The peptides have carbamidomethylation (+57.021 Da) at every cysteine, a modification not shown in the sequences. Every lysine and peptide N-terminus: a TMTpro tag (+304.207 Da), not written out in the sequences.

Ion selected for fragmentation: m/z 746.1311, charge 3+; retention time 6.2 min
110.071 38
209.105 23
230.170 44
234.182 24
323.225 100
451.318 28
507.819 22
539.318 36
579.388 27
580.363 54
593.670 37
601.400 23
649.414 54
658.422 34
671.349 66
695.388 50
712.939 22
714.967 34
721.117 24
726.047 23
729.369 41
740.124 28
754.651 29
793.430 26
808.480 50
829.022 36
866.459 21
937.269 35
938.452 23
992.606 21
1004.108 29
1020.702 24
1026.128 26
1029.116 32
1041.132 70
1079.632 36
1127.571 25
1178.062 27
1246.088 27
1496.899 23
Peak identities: 451.318 is y1 | 580.363 is y2 | 695.388 is y3 | 808.480 is y4 | 992.606 is y6 | 1079.632 is y7 | 1020.702 is b4 | 579.388 is b5++ | 658.422 is b7++ | 714.967 is b8++ | 829.022 is b10++ | 649.414 is b7-H2O++ | 740.124 is prec-H2O+++ | 110.071 is imm(H)
Assignment: KLGIHSALLDEK [firm, 99%]
PTMs: only the fixed ones
Elemental formula: C83[13C]21H177N19[15N]6O27
Precursor mass error: -2.6 ppm
Explained intensity: 37%
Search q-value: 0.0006
From protein: Glutaredoxin-related protein 5, mitochondrial (GLRX5, Q86SX6)
Residues: 140-151
Species: Homo sapiens
Stretches of unproven order: K1-I4

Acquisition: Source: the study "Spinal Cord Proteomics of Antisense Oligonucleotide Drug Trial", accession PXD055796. This sample is of Homo sapiens origin. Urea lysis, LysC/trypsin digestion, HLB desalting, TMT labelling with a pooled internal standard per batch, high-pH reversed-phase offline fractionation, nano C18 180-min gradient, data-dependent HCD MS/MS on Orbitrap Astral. The sample: run type: fraction series; material: spinal cord tissue; extract: high-pH reversed-phase peptide fraction; fraction: 25. Proteins were proteolysed with trypsin. Acquisition: HCD on Orbitrap Astral.